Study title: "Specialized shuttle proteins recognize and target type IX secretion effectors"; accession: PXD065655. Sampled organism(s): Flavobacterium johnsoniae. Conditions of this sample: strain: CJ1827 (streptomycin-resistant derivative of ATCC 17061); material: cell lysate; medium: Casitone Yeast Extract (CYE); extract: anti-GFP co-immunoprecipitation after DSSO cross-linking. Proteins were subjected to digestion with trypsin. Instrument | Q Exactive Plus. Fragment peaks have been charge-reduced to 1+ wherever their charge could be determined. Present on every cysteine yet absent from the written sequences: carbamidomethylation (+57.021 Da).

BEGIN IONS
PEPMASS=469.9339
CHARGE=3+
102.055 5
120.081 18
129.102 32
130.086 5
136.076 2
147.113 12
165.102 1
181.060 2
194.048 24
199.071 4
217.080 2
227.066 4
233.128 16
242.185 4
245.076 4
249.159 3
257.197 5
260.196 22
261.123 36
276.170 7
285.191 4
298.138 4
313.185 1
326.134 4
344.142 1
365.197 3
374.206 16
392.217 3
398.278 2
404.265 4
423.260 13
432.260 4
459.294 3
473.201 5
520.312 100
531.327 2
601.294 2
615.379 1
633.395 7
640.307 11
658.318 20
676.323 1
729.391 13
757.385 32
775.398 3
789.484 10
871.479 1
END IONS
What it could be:
  EDVFKGVIPYLK, probability 99%
Matched intensity: 83%; Bond coverage: 10 of 11; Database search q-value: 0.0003; Species: Flavobacterium johnsoniae
Peak labels:
mz,ion
102.055,a1
120.081,imm F
129.102,y1-H2O
130.086,y1-NH3
136.076,imm Y
147.113,y1
217.080,a2
227.066,b2-H2O
233.128,internal-PY-CO
242.185,y2-H2O
245.076,b2
260.196,y2
261.123,internal-PY
276.170,internal-FK
285.191,internal-KGV
326.134,b3-H2O
344.142,b3
374.206,internal-IPY
398.278,internal-KGVI
423.260,y3
432.260,internal-VFKG
459.294,y8++
473.201,b4-H2O
520.312,y4
601.294,b5-H2O
633.395,y5
658.318,b6-H2O
676.323,b6
757.385,b7-H2O
775.398,b7
789.484,y7